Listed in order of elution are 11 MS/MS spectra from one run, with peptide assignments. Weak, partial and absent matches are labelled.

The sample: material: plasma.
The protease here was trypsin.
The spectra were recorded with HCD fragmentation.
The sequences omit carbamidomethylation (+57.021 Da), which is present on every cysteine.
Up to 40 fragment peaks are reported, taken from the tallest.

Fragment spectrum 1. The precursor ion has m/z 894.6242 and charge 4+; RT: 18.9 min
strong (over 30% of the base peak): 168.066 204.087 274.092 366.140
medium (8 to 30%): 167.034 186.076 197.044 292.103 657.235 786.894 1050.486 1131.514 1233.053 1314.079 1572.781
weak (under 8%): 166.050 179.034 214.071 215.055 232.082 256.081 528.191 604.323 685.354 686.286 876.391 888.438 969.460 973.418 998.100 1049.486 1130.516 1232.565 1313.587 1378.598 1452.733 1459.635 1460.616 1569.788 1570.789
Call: unknown
Neutral mass: 3574.468 Da

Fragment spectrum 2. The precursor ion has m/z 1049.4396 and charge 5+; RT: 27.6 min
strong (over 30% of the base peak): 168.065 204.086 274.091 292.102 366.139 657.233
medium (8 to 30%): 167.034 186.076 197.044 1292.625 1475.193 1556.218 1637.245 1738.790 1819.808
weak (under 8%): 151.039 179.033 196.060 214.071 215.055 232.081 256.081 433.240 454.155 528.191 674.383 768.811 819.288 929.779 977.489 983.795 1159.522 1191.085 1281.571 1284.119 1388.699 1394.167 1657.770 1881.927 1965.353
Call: NN[+2861.0001]ATVHEQVGGPSLTSDLQAQSK with an M+1 precursor
Probability correct: 0.90
Other contenders: none in contention
Mods: an N-glycan of composition HexNAc5Hex6NeuAc3 on N2 | Chemical formula: C207H337N39O117 | Calculated monoisotopic mass: 5241.1619 Da | Backbone bonds with an ion: 5 of 22 | Neutral mass: 5242.162 Da (M+1 peak)
Interpreted peaks: 433.240: y4; 674.383: y6; 977.489: y9; 1388.699: y14; 1881.927: y18; 168.065: ox HexNAc-2H2O; 186.076: ox HexNAc-H2O; 204.086: ox HexNAc; 274.091: ox NeuAc-H2O; 292.102: ox NeuAc; 366.139: ox HexHexNAc; 528.191: ox Hex2HexNAc; 657.233: ox HexHexNAcNeuAc; 929.779: Y2^3; 983.795: Y3^3; 1191.085: Y0^2; 1292.625: Y1^2; 1394.167: Y2^2; 1475.193: Y3^2; 1556.218: Y4^2; 1637.245: Y5^2

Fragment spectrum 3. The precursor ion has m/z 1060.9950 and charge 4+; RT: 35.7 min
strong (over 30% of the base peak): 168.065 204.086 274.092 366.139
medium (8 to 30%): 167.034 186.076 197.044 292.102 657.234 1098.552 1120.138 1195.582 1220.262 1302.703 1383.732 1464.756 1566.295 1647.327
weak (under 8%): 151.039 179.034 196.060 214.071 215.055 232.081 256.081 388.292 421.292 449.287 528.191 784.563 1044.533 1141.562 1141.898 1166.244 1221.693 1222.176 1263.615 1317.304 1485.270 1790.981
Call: unidentified
Neutral mass: 4239.951 Da

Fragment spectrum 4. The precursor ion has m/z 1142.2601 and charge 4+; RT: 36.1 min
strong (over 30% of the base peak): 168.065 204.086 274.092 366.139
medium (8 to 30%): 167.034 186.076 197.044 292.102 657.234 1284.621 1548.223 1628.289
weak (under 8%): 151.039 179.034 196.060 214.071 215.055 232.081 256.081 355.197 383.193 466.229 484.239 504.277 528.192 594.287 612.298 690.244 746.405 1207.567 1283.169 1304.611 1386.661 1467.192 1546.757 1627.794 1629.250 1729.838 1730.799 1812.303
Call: unassigned
Neutral mass: 4565.011 Da

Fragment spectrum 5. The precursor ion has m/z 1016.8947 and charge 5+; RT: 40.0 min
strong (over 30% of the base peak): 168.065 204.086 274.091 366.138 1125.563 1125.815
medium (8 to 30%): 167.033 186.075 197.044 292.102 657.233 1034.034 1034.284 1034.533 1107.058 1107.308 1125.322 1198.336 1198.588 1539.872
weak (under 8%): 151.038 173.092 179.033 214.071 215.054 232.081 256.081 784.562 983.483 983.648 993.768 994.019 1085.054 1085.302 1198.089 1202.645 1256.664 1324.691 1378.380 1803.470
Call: no confident match
Neutral mass: 5079.437 Da

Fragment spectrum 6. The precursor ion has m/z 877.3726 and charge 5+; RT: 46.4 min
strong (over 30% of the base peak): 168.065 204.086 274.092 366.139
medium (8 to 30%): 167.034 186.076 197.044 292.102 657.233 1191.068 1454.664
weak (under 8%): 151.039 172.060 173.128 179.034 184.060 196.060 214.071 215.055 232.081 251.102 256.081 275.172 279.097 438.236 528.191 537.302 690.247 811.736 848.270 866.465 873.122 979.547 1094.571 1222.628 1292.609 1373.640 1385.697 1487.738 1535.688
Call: SLTFN[+2204.7724]ETYQDISELVYGAK
Probability correct: 0.90
Other contenders: none in contention
Mods: an N-glycan of composition HexNAc4Hex5NeuAc2 on N5 | Chemical formula: C182H284N28O95 | Calculated monoisotopic mass: 4381.8253 Da | Backbone bonds with an ion: 8 of 18 | Neutral mass: 4381.827 Da
Interpreted peaks: 275.172: y3; 438.236: y4; 537.302: y5; 866.465: y8; 979.547: y9; 1094.571: y10; 1222.628: y11; 1385.697: y12; 173.128: a2; 168.065: ox HexNAc-2H2O; 186.076: ox HexNAc-H2O; 204.086: ox HexNAc; 274.092: ox NeuAc-H2O; 292.102: ox NeuAc; 366.139: ox HexHexNAc; 528.191: ox Hex2HexNAc; 657.233: ox HexHexNAcNeuAc; 1191.068: Y1^2; 1292.609: Y2^2; 1373.640: Y3^2; 1454.664: Y4^2; 1535.688: Y5^2

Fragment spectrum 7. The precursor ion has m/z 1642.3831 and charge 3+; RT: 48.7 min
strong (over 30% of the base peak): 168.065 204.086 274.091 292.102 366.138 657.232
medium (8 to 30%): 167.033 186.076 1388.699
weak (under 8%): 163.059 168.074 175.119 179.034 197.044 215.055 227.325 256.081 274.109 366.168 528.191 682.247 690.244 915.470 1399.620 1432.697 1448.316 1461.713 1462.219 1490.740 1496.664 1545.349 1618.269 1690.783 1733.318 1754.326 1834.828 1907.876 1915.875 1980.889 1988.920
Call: not identified
Neutral mass: 4924.127 Da

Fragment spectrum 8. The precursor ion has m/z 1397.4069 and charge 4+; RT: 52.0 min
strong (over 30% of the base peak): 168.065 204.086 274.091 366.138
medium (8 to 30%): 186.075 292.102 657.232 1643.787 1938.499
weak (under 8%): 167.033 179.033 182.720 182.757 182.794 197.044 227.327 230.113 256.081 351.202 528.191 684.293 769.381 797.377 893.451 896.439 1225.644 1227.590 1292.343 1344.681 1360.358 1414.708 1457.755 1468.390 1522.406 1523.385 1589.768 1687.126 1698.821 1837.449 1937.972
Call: unknown
Neutral mass: 5585.598 Da

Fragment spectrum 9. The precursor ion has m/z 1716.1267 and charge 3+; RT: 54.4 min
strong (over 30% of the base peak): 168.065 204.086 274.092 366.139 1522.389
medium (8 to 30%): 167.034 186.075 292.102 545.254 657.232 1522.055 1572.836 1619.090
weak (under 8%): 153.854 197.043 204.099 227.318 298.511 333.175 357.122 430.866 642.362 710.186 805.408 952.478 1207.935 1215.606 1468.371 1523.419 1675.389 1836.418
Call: no confident match
Neutral mass: 5145.358 Da

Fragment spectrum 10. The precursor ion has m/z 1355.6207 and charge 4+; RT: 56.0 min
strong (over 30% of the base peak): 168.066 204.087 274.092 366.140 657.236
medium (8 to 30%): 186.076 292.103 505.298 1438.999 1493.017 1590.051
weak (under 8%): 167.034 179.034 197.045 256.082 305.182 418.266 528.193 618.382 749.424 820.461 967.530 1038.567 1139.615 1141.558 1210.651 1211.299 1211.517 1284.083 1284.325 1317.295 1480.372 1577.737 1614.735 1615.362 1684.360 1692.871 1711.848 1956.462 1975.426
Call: QLAHQSNSTNIFFSPVSIATAFAMLSLGTK plus an N-glycan near 2238 Da; its composition is open
Probability correct: 0.90
Other contenders: none in contention
Neutral mass: 5418.454 Da
Interpreted peaks: 305.182: y3; 418.266: y4; 505.298: y5; 618.382: y6; 749.424: y7; 820.461: y8; 967.530: y9; 1038.567: y10; 1139.615: y11; 1210.651: y12; 168.066: ox HexNAc-2H2O; 186.076: ox HexNAc-H2O; 204.087: ox HexNAc; 274.092: ox NeuAc-H2O; 292.103: ox NeuAc; 366.140: ox HexHexNAc; 528.193: ox Hex2HexNAc; 657.236: ox HexHexNAcNeuAc; 1692.871: Y1^2; 1956.462: Y4^2

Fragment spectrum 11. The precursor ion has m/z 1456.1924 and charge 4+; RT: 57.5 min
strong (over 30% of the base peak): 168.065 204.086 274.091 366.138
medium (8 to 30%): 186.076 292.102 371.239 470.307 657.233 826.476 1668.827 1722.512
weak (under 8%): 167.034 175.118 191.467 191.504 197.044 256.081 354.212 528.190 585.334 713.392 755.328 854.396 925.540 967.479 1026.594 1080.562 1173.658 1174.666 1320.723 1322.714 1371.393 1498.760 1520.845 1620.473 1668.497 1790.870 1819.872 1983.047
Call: not identified
Neutral mass: 5820.740 Da